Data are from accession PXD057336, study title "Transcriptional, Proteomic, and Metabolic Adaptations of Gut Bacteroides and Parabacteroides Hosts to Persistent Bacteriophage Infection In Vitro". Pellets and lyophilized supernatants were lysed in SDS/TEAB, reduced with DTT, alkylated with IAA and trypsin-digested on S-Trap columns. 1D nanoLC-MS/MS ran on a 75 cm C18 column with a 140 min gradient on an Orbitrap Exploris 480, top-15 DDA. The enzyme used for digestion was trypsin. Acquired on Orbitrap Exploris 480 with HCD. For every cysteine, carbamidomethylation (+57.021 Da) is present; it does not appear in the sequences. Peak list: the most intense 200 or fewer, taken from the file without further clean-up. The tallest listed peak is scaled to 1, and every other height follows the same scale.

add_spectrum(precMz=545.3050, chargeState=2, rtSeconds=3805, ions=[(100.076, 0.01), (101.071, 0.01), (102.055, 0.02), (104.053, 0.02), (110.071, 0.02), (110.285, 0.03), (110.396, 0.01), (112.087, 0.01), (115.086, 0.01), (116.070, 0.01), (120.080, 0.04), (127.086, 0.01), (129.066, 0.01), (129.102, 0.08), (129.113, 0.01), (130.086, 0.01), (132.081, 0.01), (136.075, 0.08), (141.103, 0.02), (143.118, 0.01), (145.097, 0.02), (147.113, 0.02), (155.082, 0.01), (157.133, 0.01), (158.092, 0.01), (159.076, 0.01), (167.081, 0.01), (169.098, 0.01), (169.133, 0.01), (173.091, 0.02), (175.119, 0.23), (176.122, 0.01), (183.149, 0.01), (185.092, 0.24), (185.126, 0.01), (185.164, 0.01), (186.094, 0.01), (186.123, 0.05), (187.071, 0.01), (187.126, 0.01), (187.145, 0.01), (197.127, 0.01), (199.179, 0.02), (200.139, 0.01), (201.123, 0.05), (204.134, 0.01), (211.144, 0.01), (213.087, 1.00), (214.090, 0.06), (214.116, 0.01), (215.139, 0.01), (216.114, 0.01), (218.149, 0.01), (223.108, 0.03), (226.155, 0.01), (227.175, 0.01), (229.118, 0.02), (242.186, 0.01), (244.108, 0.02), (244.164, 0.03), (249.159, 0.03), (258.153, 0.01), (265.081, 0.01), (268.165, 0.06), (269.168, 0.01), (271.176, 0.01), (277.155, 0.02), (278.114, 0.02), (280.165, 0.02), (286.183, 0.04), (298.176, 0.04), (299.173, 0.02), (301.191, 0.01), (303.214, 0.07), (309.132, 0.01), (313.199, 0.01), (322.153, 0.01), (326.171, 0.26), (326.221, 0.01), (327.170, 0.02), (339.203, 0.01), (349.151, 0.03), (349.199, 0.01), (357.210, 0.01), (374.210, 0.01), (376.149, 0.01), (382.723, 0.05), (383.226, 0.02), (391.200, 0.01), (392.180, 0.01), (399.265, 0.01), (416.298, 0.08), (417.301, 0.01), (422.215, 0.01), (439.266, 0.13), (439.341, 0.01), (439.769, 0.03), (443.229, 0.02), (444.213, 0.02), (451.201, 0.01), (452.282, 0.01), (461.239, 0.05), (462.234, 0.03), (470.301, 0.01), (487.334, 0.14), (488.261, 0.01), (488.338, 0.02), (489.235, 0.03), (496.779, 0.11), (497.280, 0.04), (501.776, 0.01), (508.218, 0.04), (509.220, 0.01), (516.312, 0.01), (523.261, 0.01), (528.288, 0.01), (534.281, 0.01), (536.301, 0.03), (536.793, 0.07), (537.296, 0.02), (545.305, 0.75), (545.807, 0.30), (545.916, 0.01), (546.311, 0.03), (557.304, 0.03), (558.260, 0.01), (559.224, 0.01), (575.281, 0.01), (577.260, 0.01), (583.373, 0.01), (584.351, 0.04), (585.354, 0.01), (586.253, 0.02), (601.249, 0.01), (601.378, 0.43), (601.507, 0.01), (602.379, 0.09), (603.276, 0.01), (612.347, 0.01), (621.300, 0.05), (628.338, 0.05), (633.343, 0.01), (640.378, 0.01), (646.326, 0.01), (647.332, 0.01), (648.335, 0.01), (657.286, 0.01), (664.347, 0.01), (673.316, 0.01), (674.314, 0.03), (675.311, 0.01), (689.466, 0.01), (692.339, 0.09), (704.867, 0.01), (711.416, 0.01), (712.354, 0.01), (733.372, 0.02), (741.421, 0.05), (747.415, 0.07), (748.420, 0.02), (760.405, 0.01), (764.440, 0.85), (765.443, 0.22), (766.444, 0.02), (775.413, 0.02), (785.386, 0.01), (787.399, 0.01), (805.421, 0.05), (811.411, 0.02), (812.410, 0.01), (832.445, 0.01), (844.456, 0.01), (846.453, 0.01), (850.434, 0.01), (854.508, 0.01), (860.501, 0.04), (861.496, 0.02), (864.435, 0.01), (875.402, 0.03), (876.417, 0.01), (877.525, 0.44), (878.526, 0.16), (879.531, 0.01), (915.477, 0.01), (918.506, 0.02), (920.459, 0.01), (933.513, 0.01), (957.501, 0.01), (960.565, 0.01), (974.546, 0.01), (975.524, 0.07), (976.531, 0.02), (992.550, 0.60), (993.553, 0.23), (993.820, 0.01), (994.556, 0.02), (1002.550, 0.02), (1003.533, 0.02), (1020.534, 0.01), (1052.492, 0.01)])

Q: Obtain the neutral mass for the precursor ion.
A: First m/z − 1.00728, then × 2: 1088.595 Da.

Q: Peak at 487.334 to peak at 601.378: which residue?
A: Observed difference: 114.044. Matching residue: asparagine (N). Residue mass: 114.043.

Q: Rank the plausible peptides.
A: PDIYNAIKR (near certain)

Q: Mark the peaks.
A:
| m/z | ion |
|---|---|
| 175.119 | y1 |
| 303.214 | y2 |
| 416.298 | y3 |
| 487.334 | y4 |
| 601.378 | y5 |
| 301.191 | y5^2 |
| 764.440 | y6 |
| 382.723 | y6^2 |
| 877.525 | y7 |
| 439.266 | y7^2 |
| 992.550 | y8 |
| 496.779 | y8^2 |
| 213.087 | b2 |
| 326.171 | b3 |
| 489.235 | b4 |
| 603.276 | b5 |
| 674.314 | b6 |
| 787.399 | b7 |
| 158.092 | y1-NH3 |
| 286.183 | y2-NH3 |
| 584.351 | y5-NH3 |
| 747.415 | y6-NH3 |
| 374.210 | y6-NH3^2 |
| 860.501 | y7-NH3 |
| 974.546 | y8-H2O |
| 975.524 | y8-NH3 |
| 488.261 | y8-NH3^2 |
| 586.253 | b5-NH3 |
| 657.286 | b6-NH3 |
| 185.092 | a2 |
| 298.176 | a3 |
| 461.239 | a4 |
| 575.281 | a5 |
| 536.301 | precursor-H2O^2 |
| 536.793 | precursor-NH3^2 |
| 545.305 | precursor^2 |
| 201.123 | internal DI-CO |
| 229.118 | internal DI |
| 242.186 | internal IK |
| 249.159 | internal IY-CO |
| 277.155 | internal IY |
| 278.114 | internal YN |
| 299.173 | internal NAI |
| 349.151 | internal YNA |
| 391.200 | internal IYN |
| 392.180 | internal DIY |
| 462.234 | internal IYNA |
| 112.087 | Imm-R-NH3 |
| 129.113 | Imm-R |
| 136.075 | Imm-Y |
| 176.122 | y1 isotope |
| 186.094 | a2 isotope |
| 214.090 | b2 isotope |
| 383.226 | y6^2 isotope |
| 417.301 | y3 isotope |
| 439.769 | y7^2 isotope |
| 488.338 | y4 isotope |
| 497.280 | y8^2 isotope |
| 537.296 | precursor-NH3^2 isotope |
| 545.807 | precursor^2 isotope |
| 546.311 | precursor^2 2nd isotope |
| 585.354 | y5-NH3 isotope |
| 602.379 | y5 isotope |
| 675.311 | b6 isotope |
| 748.420 | y6-NH3 isotope |
| 765.443 | y6 isotope |
| 766.444 | y6 2nd isotope |
| 878.526 | y7 isotope |
| 879.531 | y7 2nd isotope |
| 976.531 | y8-NH3 isotope |
| 993.553 | y8 isotope |
| 994.556 | y8 2nd isotope |

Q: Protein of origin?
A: Phosphoenolpyruvate carboxykinase (ATP) (pckA, A6LFQ4, Parabacteroides distasonis), residues 293 to 301; number of other genes with the same peptide: 2.

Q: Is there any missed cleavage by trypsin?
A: After K8; 1 in total.

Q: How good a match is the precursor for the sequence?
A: Computed m/z 545.3062, giving -2.2 ppm error.

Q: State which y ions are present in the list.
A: y1, y2, y3, y4, y5, y6, y7 and y8.